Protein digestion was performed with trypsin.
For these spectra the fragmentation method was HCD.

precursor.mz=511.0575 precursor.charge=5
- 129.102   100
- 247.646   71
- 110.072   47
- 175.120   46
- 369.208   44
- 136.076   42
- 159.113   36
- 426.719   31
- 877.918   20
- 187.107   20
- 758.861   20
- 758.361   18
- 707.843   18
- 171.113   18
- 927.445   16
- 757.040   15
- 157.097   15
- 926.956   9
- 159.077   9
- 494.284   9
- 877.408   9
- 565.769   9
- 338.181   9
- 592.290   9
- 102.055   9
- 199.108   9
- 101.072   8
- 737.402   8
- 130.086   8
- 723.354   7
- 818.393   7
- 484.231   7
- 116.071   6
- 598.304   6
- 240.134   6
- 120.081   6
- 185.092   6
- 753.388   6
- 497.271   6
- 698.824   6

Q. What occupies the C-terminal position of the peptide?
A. R, that is, arginine.

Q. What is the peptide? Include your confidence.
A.
* VSPTGEKVTHTGQVYDDKDYRR (prob. 0.99)

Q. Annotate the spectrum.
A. 175.120 y1; 494.284 y3; 247.646 y3^2; 737.402 y5; 369.208 y5^2; 426.719 y6^2; 484.231 y7^2; 565.769 y8^2; 707.843 y11^2; 758.361 y12^2; 877.408 y14^2; 926.956 y15^2; 187.107 b2; 592.290 y4-NH3; 698.824 y11-H2O^2; 818.393 y13-NH3^2; 159.113 a2; 157.097 int. SP-CO; 159.077 int. TG; 171.113 int. PT-CO; 185.092 int. SP; 199.108 int. PT; 338.181 int. VTH; 101.072 imm Q; 102.055 imm E; 110.072 imm H; 136.076 imm Y; 758.861 y12^2 iso1